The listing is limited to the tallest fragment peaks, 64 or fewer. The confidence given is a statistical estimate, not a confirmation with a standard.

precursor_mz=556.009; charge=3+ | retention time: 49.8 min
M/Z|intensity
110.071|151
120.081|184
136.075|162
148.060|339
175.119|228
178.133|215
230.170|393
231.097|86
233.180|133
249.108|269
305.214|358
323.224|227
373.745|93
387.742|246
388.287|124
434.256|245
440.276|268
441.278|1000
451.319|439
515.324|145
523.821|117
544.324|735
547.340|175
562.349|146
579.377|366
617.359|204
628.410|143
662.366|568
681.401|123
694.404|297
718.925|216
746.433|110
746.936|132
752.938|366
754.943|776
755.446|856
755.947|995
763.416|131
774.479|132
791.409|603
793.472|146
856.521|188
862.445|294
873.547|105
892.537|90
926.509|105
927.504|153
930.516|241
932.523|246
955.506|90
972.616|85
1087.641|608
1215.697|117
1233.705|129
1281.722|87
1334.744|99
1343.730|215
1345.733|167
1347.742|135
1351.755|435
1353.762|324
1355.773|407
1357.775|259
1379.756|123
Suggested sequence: (tmtpro)-ARLEVVDQK(tmtpro)
Assignment confidence: high
Competing matches: none
PTMs: a TMTpro tag on the N-terminus and a TMTpro tag on K9; Formula: C61[13C]14H130N16[15N]4O21; Bond coverage: 6 of 8; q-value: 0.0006; Protein match: Growth/differentiation factor 10 (GDF10, P55107); Organism: Homo sapiens; Order not shown by the fragments: A1-L3
Annotation: 305.21 -> tag ion; 323.22 -> b3 2+; 387.74 -> b4 2+; 451.32 -> y1; 515.32 -> b2-NH3; 544.32 -> b7 2+; 562.35 -> y2-NH3; 579.38 -> y2; 628.41 -> b3-NH3; 694.40 -> y3; 774.48 -> b4; 793.47 -> y4; 856.52 -> b5-NH3; 873.55 -> b5; 892.54 -> y5; 972.62 -> b6; 1087.64 -> b7; 1215.70 -> b8

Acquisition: Derived from Homo sapiens. Protease: trypsin. Fragment spectra were generated by HCD and measured on Orbitrap Exploris 480.